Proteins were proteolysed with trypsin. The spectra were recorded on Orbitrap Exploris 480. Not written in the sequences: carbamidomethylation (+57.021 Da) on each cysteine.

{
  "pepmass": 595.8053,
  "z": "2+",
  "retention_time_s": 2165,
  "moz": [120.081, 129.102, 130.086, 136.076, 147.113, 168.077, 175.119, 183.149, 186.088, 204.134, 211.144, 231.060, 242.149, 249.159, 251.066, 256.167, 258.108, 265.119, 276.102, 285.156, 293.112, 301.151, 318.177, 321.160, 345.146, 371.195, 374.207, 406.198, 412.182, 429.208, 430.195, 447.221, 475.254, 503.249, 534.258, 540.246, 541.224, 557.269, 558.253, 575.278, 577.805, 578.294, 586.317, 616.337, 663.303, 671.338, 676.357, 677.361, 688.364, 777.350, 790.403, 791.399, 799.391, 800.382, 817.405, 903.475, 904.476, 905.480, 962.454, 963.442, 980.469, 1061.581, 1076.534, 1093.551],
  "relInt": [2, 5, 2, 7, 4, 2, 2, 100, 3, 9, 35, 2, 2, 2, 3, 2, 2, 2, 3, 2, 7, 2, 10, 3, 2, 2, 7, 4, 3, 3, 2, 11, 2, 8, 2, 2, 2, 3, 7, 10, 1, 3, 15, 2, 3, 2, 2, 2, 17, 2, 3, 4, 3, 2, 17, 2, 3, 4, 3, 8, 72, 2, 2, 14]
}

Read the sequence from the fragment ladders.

Precursor m/z 595.8053 at 2+ works out to 1189.596 Da neutral mass.

The y series is read from the C-terminus and starts from water plus a proton (19.018):
y1 147.113: +128.095 = K
y2 204.134: +57.021 = G
y3 318.177: +114.043 = N
y4 447.221: +129.044 = E
y5 575.278: +128.057 = Q
y6 688.364: +113.086 = L/I
y7 817.405: +129.041 = E
y8 980.469: +163.064 = Y
y9 1093.551: +113.082 = L/I
Gap from the last y ion to MH+: 97.05 = P

b series read N-terminus first; origin at a proton (1.007):
b2 211.144: +210.137 = a mass that would fit L/I + P
b3 374.207: +163.063 = Y
b4 503.249: +129.042 = E
b5 616.337: +113.088 = L/I

So the match is PIYEIQENGK, and its mass works out to 1189.598 Da. Telling L from I takes more than these masses.

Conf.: 99%
Assignments: 147.113 [y1], 204.134 [y2], 318.177 [y3], 447.221 [y4], 575.278 [y5], 688.364 [y6], 817.405 [y7], 980.469 [y8], 1093.551 [y9], 211.144 [b2], 374.207 [b3], 503.249 [b4], 616.337 [b5], 129.102 [y1-H2O], 130.086 [y1-NH3], 301.151 [y3-NH3], 429.208 [y4-H2O], 430.195 [y4-NH3], 557.269 [y5-H2O], 558.253 [y5-NH3], 671.338 [y6-NH3], 799.391 [y7-H2O], 800.382 [y7-NH3], 962.454 [y8-H2O], 963.442 [y8-NH3], 1076.534 [y9-NH3], 183.149 [a2], 475.254 [a4], 242.149 [int. IQ], 258.108 [int. QE], 265.119 [int. YE-CO], 293.112 [int. YE], 371.195 [int. EIQ], 406.198 [int. IYE], 534.258 [int. YEIQ], 136.076 [imm(Y)]